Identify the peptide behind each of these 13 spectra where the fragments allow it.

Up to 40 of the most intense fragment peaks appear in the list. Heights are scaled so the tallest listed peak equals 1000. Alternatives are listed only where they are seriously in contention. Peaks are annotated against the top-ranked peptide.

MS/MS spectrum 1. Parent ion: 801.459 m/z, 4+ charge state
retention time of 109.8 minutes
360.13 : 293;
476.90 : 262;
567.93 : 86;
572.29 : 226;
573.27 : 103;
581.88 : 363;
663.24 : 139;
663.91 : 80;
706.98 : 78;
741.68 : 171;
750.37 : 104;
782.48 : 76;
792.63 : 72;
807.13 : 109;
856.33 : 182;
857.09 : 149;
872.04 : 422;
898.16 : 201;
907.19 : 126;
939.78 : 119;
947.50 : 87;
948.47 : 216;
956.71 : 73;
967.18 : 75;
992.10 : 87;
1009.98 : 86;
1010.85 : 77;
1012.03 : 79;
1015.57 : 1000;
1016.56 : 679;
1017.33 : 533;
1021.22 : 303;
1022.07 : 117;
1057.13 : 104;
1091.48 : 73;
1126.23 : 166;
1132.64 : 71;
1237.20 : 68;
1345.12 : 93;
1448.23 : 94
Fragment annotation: 360.13 y(3); 476.90 b(3)^2; 572.29 y(5); 573.27 y(5) 13C; 581.88 b(5)^2 or y(8)^2; 663.24 b(6)^2; 706.98 b(7)^2; 750.37 b(8)^2; 807.13 b(9)^2; 856.33 b(10)^2; 898.16 b(11)-H2O^2; 907.19 b(11)^2; 939.78 y(15)^2; 947.50 b(12)-H2O^2; 956.71 b(12)^2; 1021.22 y(16)^2 or b(13)^2; 1126.23 y(18)^2
Shortlist: {"[TMTpro]-SK[TMTpro]QPLYSSIVTVEASK[TMTpro]PN[Deamidated]GQR": "95%"}
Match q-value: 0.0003; Neutral mass: 3201.807 Da; Residues the ladder does not order: S1-Q3, P4-Y6, E13-K16, P17-N18, G19-R21

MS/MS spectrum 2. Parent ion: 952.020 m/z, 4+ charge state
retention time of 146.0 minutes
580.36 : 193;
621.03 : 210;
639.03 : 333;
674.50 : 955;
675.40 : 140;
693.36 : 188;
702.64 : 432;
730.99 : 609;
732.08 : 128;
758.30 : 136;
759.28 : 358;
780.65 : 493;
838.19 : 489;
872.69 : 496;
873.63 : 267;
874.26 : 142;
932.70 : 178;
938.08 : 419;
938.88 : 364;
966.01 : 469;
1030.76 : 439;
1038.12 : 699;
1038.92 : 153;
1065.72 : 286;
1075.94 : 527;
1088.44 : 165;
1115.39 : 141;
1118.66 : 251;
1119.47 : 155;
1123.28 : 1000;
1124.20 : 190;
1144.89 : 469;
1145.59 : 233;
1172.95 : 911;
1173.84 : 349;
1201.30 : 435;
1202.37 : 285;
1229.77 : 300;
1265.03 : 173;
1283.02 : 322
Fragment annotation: 580.36 y(2); 621.03 y(5)^2; 639.03 b(8)^2; 674.50 b(9)^2; 693.36 y(3); 702.64 y(6)^2; 730.99 b(10)^2; 780.65 b(11)^2; 838.19 b(12)^2; 938.08 b(14)^2; 1030.76 y(11)^2 or b(15)^2; 1088.44 b(16)^2; 1144.89 b(17)^2; 1172.95 y(14)^2; 1229.77 y(15)^2; 1265.03 y(16)^2; 1283.02 b(19)^2
Shortlist: {"[TMTpro]-VHTVEDYQAIVDAEWN[Deamidated]ILYDK[TMTpro]LEK[TMTpro]": "60%", "[TMTpro]-VHTVEDYQAIVDAEWNILYDK[TMTpro]LEK[TMTpro] selected as M+1": "30%"}
Neutral mass: 3804.051 Da

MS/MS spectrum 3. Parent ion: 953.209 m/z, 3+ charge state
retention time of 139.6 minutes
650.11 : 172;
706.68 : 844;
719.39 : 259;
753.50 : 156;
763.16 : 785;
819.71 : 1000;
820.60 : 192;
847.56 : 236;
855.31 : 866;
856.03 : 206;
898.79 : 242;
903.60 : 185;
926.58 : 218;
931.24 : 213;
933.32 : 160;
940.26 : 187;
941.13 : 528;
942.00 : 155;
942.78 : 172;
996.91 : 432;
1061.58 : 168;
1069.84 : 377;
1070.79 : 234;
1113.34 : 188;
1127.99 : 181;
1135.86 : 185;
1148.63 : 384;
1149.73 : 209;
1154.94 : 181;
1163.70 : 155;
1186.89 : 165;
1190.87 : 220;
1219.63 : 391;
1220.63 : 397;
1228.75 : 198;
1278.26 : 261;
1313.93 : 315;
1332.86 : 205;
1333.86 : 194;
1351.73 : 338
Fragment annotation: 650.11 b(6)^2; 706.68 b(7)^2; 719.39 y(7); 763.16 b(8)^2; 819.71 b(9)^2; 847.56 b(2)-H2O or y(8); 855.31 b(10)^2; 898.79 b(11)^2; 940.26 b(12)-H2O^2; 996.91 y(19)^2 or b(13)-H2O^2; 1061.58 y(10); 1069.84 b(14)^2; 1113.34 b(15)^2; 1148.63 y(11); 1149.73 y(11) 13C; 1154.94 b(16)-H2O^2; 1163.70 b(16)^2; 1219.63 y(12); 1220.63 b(17)^2; 1332.86 y(13) or b(20)-H2O^2
Shortlist: {"[TMTpro]-K[TMTpro]QQMSSLLLASTLQSTLDAGR selected as M+1": "50%", "[TMTpro]-K[TMTpro]Q[Deamidated]QMSSLLLASTLQSTLDAGR": "20%", "[TMTpro]-K[TMTpro]QQ[Deamidated]MSSLLLASTLQSTLDAGR": "15%"}
Neutral mass: 2856.605 Da (M+1 peak)

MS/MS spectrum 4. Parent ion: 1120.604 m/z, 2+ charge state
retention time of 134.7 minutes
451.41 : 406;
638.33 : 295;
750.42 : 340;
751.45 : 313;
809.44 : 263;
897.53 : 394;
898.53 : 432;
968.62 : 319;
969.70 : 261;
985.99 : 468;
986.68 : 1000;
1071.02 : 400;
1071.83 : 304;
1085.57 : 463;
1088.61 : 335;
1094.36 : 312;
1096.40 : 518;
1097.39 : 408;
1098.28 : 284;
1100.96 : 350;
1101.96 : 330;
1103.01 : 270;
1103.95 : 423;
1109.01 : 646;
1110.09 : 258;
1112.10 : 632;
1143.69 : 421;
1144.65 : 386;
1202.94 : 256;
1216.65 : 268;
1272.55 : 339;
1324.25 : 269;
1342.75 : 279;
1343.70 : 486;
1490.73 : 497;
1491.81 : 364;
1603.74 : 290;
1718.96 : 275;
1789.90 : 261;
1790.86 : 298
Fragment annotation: 451.41 y(1); 750.42 b(4); 809.44 y(5); 897.53 b(5); 968.62 b(6); 1143.69 y(8); 1144.65 y(8) 13C; 1272.55 y(9); 1343.70 y(10); 1490.73 y(11); 1491.81 y(11) 13C; 1603.74 y(12); 1718.96 b(13); 1789.90 b(14); 1790.86 b(14) 13C
Shortlist: {"[TMTpro]-FNALFAQ[Deamidated]GNYSEAAK[TMTpro]": "55%", "[TMTpro]-FNALFAQGN[Deamidated]YSEAAK[TMTpro]": "35%"}
Neutral mass: 2239.193 Da

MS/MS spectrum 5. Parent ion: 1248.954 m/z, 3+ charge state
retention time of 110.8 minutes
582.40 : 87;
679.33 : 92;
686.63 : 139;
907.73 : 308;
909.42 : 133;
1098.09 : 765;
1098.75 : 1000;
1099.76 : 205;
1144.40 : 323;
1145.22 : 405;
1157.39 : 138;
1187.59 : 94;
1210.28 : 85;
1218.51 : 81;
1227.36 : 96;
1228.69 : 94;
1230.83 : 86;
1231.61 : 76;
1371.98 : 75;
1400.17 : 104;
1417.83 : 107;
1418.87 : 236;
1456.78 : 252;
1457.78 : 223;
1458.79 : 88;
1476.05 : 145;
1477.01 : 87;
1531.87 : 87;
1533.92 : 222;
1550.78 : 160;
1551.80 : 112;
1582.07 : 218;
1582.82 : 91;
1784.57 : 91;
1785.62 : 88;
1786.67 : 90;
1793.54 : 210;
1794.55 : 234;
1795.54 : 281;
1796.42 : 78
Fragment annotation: 582.40 y(2); 679.33 b(3); 686.63 y(8)^2; 909.42 b(5); 1098.09 b(23)^3; 1144.40 y(17)^2; 1417.83 y(19)^2; 1456.78 b(7); 1457.78 b(7) 13C
Shortlist: {"[TMTpro]-QMDDDK[TMTpro]DGGIEVEESDEFIREDMK[TMTpro] selected as M+2": "90%"}
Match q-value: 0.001; Neutral mass: 3743.840 Da (M+2 peak); Residues the ladder does not order: Q1-D3, K6-D7, G8-D16, E17-D22

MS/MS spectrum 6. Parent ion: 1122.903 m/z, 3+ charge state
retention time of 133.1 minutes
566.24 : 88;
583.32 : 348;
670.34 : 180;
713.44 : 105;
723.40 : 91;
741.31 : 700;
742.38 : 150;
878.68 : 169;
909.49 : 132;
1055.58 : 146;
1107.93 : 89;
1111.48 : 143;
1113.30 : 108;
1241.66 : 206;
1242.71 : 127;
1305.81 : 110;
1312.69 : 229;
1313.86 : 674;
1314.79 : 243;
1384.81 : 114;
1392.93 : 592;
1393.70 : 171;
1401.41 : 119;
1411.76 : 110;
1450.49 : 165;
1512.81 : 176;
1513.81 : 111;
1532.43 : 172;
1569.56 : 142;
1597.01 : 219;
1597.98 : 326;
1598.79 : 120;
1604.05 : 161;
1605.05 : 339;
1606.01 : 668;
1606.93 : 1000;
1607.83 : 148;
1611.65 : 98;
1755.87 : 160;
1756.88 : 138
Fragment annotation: no assignments
Shortlist: not identified
Neutral mass: 3365.687 Da

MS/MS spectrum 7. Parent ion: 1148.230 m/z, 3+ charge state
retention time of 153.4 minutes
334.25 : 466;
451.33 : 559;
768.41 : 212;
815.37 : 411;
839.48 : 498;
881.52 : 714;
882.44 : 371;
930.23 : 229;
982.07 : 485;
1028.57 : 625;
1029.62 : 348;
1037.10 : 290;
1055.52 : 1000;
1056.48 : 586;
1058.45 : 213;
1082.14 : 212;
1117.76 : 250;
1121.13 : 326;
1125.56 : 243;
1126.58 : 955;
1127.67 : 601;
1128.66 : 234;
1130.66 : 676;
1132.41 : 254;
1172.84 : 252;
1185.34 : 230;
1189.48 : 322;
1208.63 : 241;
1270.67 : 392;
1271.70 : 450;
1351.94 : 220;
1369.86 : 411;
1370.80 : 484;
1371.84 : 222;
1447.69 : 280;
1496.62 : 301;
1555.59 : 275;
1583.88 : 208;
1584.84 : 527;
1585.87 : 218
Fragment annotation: 451.33 y(1); 768.41 b(4); 839.48 y(4); 881.52 b(5); 882.44 b(5) 13C; 930.23 y(13)^2; 1028.57 b(6); 1029.62 b(6) 13C; 1037.10 y(15)^2; 1055.52 y(6); 1056.48 y(6) 13C; 1126.58 y(7); 1127.67 y(7) 13C; 1185.34 b(18)-H2O^2; 1208.63 y(8)-NH3; 1270.67 b(8); 1369.86 b(9); 1496.62 b(23)^2; 1583.88 b(11)
Shortlist: {"[TMTpro]-YSNVIFLEVDVDDC[Carbamidomethyl]QDVASEC[Carbamidomethyl]EVK[TMTpro] selected as M+1": "55%", "[TMTpro]-YSNVIFLEVDVDDC[Carbamidomethyl]Q[Deamidated]DVASEC[Carbamidomethyl]EVK[TMTpro]": "30%"}
Neutral mass: 3441.668 Da (M+1 peak)

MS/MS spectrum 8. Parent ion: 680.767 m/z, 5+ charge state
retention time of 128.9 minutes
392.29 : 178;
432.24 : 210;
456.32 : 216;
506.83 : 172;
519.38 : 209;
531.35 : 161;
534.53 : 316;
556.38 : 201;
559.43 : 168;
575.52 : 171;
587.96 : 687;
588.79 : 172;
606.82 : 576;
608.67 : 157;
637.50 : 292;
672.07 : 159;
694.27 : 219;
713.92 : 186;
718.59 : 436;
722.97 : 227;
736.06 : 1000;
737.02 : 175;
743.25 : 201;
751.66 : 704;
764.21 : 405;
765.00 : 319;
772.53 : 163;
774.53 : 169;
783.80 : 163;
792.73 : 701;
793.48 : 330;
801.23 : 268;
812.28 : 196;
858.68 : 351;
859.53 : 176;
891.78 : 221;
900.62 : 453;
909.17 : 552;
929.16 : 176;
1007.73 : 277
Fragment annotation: no assignments
Shortlist: none found
Neutral mass: 3398.799 Da

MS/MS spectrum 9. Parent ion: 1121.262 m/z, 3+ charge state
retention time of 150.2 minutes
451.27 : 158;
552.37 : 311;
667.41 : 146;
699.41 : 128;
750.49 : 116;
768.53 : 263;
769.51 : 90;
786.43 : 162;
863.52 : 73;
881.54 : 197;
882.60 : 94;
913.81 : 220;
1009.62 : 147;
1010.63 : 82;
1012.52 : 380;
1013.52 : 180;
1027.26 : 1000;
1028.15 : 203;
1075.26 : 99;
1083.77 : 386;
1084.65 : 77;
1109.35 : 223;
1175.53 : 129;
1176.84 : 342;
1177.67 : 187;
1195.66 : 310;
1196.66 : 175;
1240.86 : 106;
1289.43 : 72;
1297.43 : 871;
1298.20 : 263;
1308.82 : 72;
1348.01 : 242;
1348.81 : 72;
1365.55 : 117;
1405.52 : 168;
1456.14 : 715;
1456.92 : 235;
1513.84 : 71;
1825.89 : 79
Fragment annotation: 451.27 y(1); 552.37 y(2); 667.41 y(3); 699.41 b(3); 750.49 y(4)-H2O; 768.53 y(4) or y(10)^2; 786.43 b(4); 863.52 y(5)-H2O; 881.54 y(5); 882.60 y(5) 13C; 913.81 b(14)^2; 1009.62 y(6); 1010.63 y(6) 13C; 1012.52 b(6); 1013.52 b(6) 13C; 1027.26 b(16)^2; 1083.77 b(17)^2; 1175.53 y(18)^2; 1176.84 b(18)^2; 1195.66 y(7); 1196.66 y(7) 13C; 1240.86 b(19)^2; 1297.43 b(20)^2; 1308.82 y(8); 1348.01 b(21)^2; 1405.52 y(22)^2 or b(22)^2; 1456.14 b(23)^2; 1513.84 b(11); 1825.89 b(14)
Shortlist: {"[TMTpro]-C[Carbamidomethyl]SFSPEPGFSLAQLNLIWQLTDTK[TMTpro] selected as M+1": "35%", "[TMTpro]-C[Carbamidomethyl]SFSPEPGFSLAQLN[Deamidated]LIWQLTDTK[TMTpro]": "35%", "[TMTpro]-C[Carbamidomethyl]SFSPEPGFSLAQ[Deamidated]LNLIWQLTDTK[TMTpro]": "15%"}
Neutral mass: 3360.764 Da (M+1 peak)

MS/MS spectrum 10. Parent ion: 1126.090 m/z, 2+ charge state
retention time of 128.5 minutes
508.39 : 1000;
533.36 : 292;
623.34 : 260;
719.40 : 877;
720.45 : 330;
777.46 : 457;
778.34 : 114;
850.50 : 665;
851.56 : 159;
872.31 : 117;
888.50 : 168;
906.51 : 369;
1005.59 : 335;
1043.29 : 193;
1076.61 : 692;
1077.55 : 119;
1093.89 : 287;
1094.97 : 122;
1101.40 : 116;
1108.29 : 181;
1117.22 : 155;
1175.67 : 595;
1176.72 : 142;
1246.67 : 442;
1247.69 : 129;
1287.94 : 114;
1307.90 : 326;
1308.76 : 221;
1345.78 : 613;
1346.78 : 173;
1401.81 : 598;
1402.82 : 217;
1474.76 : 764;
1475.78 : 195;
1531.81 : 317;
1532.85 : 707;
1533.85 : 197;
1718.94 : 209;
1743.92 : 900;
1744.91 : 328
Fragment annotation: 508.39 y(2); 533.36 b(2); 623.34 y(3); 719.40 b(4); 777.46 y(5); 778.34 y(5) 13C; 850.50 b(5); 851.56 b(5) 13C; 888.50 y(6)-H2O; 906.51 y(6); 1005.59 y(7); 1076.61 y(8) or b(7); 1117.22 precursor-H2O^2; 1175.67 y(9); 1176.72 y(9) 13C; 1246.67 b(9); 1247.69 b(9) 13C; 1345.78 b(10); 1346.78 b(10) 13C; 1401.81 y(11); 1402.82 y(11) 13C; 1474.76 b(11); 1475.78 b(11) 13C; 1531.81 b(12); 1532.85 y(12); 1533.85 y(12) 13C; 1718.94 y(14); 1743.92 b(14); 1744.91 b(14) 13C
Shortlist: {"[TMTpro]-LDADMPEVAVEGPN[Deamidated]GK[TMTpro]": "99%"}
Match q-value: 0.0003; Neutral mass: 2250.165 Da; Residues the ladder does not order: L1-D2, A3-D4, P6-E7, V8-A9, G15-K16

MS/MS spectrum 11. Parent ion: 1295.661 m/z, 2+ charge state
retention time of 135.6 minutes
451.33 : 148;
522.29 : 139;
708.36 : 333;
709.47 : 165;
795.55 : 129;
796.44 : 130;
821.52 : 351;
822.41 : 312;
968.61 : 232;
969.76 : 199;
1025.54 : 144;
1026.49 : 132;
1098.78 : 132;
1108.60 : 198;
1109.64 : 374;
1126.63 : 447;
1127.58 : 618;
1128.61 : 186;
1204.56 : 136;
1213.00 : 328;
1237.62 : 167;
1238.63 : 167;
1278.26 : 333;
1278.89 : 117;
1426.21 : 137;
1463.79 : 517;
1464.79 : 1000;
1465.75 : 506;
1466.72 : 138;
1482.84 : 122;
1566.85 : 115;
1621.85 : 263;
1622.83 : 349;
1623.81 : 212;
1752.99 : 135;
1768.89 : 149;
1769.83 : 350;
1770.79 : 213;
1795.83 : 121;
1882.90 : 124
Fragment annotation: 451.33 y(1); 522.29 y(2); 708.36 y(3); 795.55 y(4); 1026.49 b(7); 1108.60 y(7); 1109.64 b(8)-H2O; 1127.58 b(8); 1128.61 b(8) 13C; 1237.62 y(8); 1463.79 y(10); 1464.79 b(11)-H2O; 1465.75 b(11)-H2O 13C; 1482.84 b(11); 1621.85 y(12); 1768.89 y(13); 1795.83 b(14); 1882.90 b(15)
Shortlist: {"[TMTpro]-MASN[Deamidated]IFGTPEENQASWAK[TMTpro]": "90%"}
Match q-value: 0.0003; Neutral mass: 2589.307 Da; Residues the ladder does not order: M1-I5, P9-E10, N12-A14

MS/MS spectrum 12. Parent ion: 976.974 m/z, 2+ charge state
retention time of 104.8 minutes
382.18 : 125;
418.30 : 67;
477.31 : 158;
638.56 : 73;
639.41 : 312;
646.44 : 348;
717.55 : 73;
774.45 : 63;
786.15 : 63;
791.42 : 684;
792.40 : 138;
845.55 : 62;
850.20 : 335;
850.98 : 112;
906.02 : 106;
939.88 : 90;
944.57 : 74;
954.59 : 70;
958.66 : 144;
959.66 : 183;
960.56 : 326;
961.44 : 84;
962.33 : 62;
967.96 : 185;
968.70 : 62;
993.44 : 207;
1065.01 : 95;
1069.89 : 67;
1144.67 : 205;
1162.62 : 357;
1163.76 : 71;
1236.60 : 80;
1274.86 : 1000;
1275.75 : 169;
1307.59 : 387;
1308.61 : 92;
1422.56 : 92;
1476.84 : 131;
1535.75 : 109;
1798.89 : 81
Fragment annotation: 418.30 b(1); 646.44 b(3); 717.55 b(4); 774.45 b(5); 791.42 y(7)-NH3; 792.40 y(7)-NH3 13C; 845.55 b(6); 960.56 b(7); 961.44 b(7) 13C; 967.96 precursor-H2O^2; 968.70 precursor-NH3^2; 993.44 y(9); 1236.60 y(12); 1307.59 y(13); 1308.61 y(13) 13C; 1422.56 y(14); 1535.75 y(15)
Shortlist: {"[TMTpro]-LLDAGADANAQDN[Deamidated]M[Oxidation]GR": "55%", "[TMTpro]-LLDAGADANAQ[Deamidated]DNM[Oxidation]GR": "20%", "[TMTpro]-LLDAGADAN[Deamidated]AQDNM[Oxidation]GR": "10%"}
Neutral mass: 1951.933 Da

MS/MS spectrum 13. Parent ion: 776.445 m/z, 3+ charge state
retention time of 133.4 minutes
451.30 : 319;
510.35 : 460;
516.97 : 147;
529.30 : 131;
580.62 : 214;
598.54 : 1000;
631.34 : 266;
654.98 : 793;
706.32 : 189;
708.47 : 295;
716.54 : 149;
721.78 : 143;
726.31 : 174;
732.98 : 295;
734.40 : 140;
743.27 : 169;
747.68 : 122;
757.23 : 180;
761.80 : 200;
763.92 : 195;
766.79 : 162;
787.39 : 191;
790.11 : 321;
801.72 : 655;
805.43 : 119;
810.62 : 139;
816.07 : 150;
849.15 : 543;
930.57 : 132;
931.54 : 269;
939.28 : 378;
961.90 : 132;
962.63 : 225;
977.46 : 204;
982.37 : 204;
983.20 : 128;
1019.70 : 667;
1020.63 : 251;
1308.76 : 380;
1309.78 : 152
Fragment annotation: 451.30 y(1); 510.35 y(6)^2; 516.97 b(7)^2; 580.62 y(2); 598.54 b(8)^2; 654.98 b(9)^2; 706.32 b(4); 708.47 y(3); 761.80 y(10)^2; 787.39 b(5)-H2O; 801.72 b(12)-H2O^2; 805.43 b(5); 810.62 b(12)^2; 939.28 b(14)^2; 1019.70 y(6); 1020.63 y(6) 13C; 1308.76 b(9); 1309.78 b(9) 13C
Shortlist: {"[TMTpro]-QN[Deamidated]GTVVQYLPTLQEK[TMTpro]": "85%"}
Neutral mass: 2326.313 Da; Residues the ladder does not order: Q1-T4, V6-Q7, P10-L12

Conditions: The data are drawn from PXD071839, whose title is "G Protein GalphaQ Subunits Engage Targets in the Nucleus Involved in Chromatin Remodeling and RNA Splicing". This one is from Homo sapiens. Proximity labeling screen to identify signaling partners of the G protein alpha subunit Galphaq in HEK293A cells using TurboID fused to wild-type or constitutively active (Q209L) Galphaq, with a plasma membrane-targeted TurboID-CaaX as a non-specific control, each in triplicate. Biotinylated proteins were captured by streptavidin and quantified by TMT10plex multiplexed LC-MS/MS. Recorded for this sample: strain: HEK293A; material: cells; extract: streptavidin pulldown of biotinylated proteins; multiplexed conditions: Galphaq(Q209L)-TurboID, Galphaq(wild type)-TurboID, TurboID-CaaX control. Proteins were cut into peptides with trypsin. Instrument and fragmentation method: Orbitrap Fusion, CID. MS2 resolution: low (0.5 m/z tolerance).